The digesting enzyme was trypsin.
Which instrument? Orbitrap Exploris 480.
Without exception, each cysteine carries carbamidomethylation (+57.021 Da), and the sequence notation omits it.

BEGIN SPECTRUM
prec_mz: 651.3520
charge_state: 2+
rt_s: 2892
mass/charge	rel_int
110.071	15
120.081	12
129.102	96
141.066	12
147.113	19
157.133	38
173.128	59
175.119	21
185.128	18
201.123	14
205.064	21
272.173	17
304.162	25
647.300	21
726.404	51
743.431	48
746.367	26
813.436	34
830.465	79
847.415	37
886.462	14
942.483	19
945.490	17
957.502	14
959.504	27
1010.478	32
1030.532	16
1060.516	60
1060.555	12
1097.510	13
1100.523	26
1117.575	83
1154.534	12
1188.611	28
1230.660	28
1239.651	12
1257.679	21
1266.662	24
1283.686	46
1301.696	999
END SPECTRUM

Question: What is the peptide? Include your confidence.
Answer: ALGTESPFARPR, probability 99%

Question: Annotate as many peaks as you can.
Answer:
| m/z | ion |
|---|---|
| 120.081 | imm F |
| 157.133 | a2 |
| 175.119 | y1 |
| 185.128 | b2 |
| 272.173 | y2 |
| 726.404 | y6-NH3 |
| 743.431 | y6 |
| 813.436 | y7-NH3 |
| 830.465 | y7 |
| 942.483 | y8-NH3 |
| 959.504 | y8 |
| 1030.532 | b10 |
| 1060.555 | y9 |
| 1117.575 | y10 |
| 1230.660 | y11 |
| 1301.696 | precursor |

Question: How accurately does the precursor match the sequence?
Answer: m/z (calc) = 651.3517; error = +0.5 ppm.

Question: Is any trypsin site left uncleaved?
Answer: The peptide contains none.